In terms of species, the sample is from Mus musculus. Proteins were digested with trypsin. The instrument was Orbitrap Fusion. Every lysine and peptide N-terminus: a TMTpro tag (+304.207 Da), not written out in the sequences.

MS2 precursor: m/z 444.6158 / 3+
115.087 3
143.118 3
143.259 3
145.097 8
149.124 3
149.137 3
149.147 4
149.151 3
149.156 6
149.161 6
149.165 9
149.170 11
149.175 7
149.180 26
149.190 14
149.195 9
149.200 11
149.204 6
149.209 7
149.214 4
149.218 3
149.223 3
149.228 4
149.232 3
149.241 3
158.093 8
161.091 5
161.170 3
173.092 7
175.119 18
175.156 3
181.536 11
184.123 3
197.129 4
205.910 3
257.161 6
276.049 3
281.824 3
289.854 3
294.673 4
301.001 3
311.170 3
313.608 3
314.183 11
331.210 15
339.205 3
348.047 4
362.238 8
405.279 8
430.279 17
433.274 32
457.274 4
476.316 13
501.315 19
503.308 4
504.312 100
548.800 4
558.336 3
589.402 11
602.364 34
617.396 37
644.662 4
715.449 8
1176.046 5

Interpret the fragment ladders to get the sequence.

The neutral mass of the precursor (m/z 444.6158, 3+) is 1330.826 Da.

y series | from C-terminus | start H2O + H+ (19.018):
y1 175.119: +156.101 = R
y ion 331.210: +156.091 = perhaps R, or G + V (order unknown)
y ion 430.279: +99.069 = V
y ion 501.315: +71.036 = A
y ion 602.364: +101.049 = T
y ion 715.449: +113.085 = L/I
What is left from the last y ion to MH+: 616.38 = an open gap

Series: b; read from: N-terminus; start: a proton (1.007):
b1 362.238: +361.231 = G with the terminal +304.21
b2 433.274: +71.036 = A
b3 504.312: +71.038 = A
b4 617.396: +113.084 = L/I

Putting the steps together: GAALLTAV{156.091}R. This is not a full sequence. I and L are not distinguished.

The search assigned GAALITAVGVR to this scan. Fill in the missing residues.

156.091 Da is GV, whose residues add up to 156.090.
Peptide mass: 1330.826 Da (calculated).

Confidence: 99%
Peak assignments:
y(1): 175.119
y(3): 331.210
y(4): 430.279
y(5): 501.315
y(6): 602.364
y(7): 715.449
b(1): 362.238
b(2): 433.274
b(3): 504.312
b(4): 617.396
y(1)-17: 158.093
y(2)-17: 257.161
y(3)-17: 314.183
a(2): 405.279
a(3): 476.316
a(4): 589.402
internal TA-28: 145.097
internal TA: 173.092